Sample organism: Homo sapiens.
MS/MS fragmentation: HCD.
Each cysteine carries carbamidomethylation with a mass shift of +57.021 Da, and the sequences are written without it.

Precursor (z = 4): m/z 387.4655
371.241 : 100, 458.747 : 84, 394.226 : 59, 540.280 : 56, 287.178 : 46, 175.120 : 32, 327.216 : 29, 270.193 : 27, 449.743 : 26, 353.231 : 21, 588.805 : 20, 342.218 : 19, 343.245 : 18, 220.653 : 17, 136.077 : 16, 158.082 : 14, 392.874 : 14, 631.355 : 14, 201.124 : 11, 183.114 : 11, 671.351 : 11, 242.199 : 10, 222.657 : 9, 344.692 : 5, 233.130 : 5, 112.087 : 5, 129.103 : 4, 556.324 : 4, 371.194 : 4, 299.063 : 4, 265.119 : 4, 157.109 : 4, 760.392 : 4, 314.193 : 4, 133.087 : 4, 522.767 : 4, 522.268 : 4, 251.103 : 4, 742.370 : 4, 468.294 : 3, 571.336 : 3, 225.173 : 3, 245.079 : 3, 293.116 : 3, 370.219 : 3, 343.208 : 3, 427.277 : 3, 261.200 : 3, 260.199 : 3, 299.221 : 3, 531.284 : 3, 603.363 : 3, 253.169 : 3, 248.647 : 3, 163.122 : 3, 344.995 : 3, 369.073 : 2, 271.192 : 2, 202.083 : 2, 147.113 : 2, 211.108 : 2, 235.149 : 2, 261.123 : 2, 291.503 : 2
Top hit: RLTPYEVDELRR, probability 99%
Theoretical neutral mass: 1545.8263 Da
Intensity explained: 77%
Bonds covered: 9 of 11
From protein: Probable ATP-dependent RNA helicase DDX17 (DDX17, Q92841)
Species: Homo sapiens
Observed mass: 1545.833 Da
Interpreted peaks: b3 = 371.24, y7++ = 458.75, y6++ = 394.23, y8++ = 540.28, y4++ = 287.18, y1 = 175.12, b2 = 270.19, y7-H2O++ = 449.74, b3-H2O = 353.23, y9++ = 588.81, a3 = 343.25, immonium Y = 136.08, y9+++ = 392.87, b5 = 631.36, y5-NH3 = 671.35, a2 = 242.20, y3++ = 222.66, y5++ = 344.69, internal-PY-CO = 233.13, immonium R-NH3 = 112.09, y4-NH3 = 556.32, internal-YE-CO = 265.12, y1-H2O = 157.11, y2-NH3 = 314.19, b4 = 468.29, internal-DE = 245.08, internal-YE = 293.12, y3-NH3 = 427.28, a5 = 603.36, b2-NH3 = 253.17, internal-PY = 261.12